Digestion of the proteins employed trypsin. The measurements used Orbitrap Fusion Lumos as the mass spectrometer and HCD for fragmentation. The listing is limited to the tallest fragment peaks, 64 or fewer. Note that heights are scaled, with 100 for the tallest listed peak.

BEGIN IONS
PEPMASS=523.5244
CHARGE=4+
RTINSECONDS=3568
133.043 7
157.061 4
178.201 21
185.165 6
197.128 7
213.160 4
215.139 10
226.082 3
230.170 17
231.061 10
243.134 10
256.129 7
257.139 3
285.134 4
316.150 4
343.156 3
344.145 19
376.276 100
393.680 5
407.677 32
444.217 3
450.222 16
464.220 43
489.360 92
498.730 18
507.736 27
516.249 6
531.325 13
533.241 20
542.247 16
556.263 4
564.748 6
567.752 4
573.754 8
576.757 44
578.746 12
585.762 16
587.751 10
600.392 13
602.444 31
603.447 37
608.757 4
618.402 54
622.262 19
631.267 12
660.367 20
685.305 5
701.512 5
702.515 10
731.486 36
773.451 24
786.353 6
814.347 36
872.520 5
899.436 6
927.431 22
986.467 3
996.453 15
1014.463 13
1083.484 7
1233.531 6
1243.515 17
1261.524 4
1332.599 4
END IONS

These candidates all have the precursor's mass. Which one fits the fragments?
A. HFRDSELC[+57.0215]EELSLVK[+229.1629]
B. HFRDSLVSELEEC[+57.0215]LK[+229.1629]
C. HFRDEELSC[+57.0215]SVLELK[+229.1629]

Choice C (HFRDEELSC[+57.0215]SVLELK[+229.1629]). Ion matches (b and y): 5 for A, 4 for B and 17 for C.

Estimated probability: 99%
Interpreted peaks:
133.043  imm(C(cam))
185.165  VL-CO internal
213.160  VL internal
215.139  EL-CO internal
230.170  cleaved tag
243.134  EL internal
257.139  a2
285.134  b2
343.156  b5^2+
376.276  y1
407.677  b6^2+
464.220  b7^2+
489.360  y2
498.730  b8-H2O^2+
507.736  b8^2+
556.263  b4
578.746  b9-H2O^2+
587.751  b9^2+
600.392  y3-H2O
618.402  y3
622.262  b10-H2O^2+
631.267  b10^2+
685.305  b5
731.486  y4
786.353  a6
814.347  b6
899.436  a7
927.431  b7
986.467  a8
996.453  b8-H2O
1014.463  b8
1233.531  a10
1243.515  b10-H2O
1261.524  b10